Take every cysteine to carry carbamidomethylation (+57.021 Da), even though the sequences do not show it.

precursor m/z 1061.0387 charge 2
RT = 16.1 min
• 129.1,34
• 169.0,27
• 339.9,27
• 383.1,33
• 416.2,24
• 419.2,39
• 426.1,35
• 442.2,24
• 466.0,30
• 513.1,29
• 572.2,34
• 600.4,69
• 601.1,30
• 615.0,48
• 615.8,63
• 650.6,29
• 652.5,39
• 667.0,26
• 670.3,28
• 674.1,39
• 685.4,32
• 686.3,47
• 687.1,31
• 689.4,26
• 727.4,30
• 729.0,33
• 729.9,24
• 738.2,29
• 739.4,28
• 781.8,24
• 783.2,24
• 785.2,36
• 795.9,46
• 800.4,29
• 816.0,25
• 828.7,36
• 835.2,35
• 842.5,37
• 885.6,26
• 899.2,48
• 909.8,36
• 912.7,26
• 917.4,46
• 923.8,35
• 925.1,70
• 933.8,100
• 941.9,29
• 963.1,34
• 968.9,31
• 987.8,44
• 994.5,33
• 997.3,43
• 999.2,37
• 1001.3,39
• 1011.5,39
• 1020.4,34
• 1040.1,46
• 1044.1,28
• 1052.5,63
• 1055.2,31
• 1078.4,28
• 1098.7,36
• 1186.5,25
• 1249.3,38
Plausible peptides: {"SPAPLTSAAQNNALVNNSHSK": "90%"}
Modifications: none | Precursor error: +0.8 ppm | Cleavages seen: 5 of 20 | Order taken from the database: S1-P2, A3-L5, T6-L14, N17-K21
Fragment assignments: 129.1 (y1-H2O), 466.0 (b5), 572.2 (y5), 686.3 (y6), 785.2 (y7), 968.9 (y19++)

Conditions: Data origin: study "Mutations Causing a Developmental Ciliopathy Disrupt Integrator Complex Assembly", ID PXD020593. The study covers Drosophila melanogaster and Homo sapiens. Peptides were generated by digestion with trypsin. Data were collected on Orbitrap Fusion. The fragment scans are low resolution (about ±0.5 m/z).